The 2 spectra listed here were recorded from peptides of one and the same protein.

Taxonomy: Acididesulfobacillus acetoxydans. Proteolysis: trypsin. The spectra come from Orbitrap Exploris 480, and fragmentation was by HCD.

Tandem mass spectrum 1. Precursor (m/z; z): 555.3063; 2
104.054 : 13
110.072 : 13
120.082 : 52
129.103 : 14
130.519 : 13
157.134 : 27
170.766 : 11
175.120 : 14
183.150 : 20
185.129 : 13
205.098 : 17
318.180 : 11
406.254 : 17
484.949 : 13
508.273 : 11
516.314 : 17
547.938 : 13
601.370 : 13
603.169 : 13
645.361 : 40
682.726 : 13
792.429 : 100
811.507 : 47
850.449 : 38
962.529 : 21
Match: FGIFEVLER 99%
Fragment ions:
175.120	y1 +R
516.314	y4 +VLE
645.361	y5 +E
792.429	y6 +F
962.529	y8 +GI
205.098	b2 +FG
318.180	b3 +I
120.082	immonium F

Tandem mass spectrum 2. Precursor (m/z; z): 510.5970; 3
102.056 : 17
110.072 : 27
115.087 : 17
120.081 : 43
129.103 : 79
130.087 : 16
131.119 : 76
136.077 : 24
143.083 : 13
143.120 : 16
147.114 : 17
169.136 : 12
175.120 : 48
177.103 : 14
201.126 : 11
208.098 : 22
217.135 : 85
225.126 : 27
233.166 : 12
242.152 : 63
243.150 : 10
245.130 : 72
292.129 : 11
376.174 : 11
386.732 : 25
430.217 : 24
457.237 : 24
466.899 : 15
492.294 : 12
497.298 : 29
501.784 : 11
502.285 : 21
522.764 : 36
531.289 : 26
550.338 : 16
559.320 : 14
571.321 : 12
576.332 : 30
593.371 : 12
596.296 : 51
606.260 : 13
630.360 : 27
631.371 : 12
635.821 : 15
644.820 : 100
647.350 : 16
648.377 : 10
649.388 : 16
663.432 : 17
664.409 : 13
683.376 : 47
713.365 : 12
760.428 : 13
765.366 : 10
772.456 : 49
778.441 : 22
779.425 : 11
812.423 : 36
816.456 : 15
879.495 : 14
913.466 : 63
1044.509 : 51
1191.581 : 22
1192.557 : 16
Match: LQPFMTEWGHKR 99%
Fragment ions:
175.120	y1 +R
497.298	y4 +GHK
683.376	y5 +W
812.423	y6 +E
913.466	y7 +T
457.237	y7++
1044.509	y8 +M
522.764	y8++
1191.581	y9 +F
596.296	y9++
644.820	y10++ +P
430.217	y10+++
242.152	b2 +LQ
635.821	y10-H2O++
225.126	b2-NH3
376.174	internal PFM
606.260	internal PFMTE
102.056	immonium E
110.072	immonium H
120.081	immonium F

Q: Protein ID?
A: PUA domain protein (DEACI_1932, A0A8S0W341).

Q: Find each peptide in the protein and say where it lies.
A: LQPFMTEWGHKR (212-223), FGIFEVLER (416-424).

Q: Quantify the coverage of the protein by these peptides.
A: A total of 21 of 425 residues (5%).